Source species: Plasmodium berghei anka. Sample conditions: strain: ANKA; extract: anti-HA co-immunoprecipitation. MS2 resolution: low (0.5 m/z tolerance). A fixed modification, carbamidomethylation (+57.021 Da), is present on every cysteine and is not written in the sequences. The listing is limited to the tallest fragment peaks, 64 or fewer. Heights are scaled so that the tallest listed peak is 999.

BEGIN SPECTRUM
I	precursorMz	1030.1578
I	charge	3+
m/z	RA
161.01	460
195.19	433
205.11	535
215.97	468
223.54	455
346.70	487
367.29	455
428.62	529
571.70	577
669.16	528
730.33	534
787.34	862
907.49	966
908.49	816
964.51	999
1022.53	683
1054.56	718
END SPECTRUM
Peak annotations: none
First choice: unidentified
Measured neutral mass: 3087.452 Da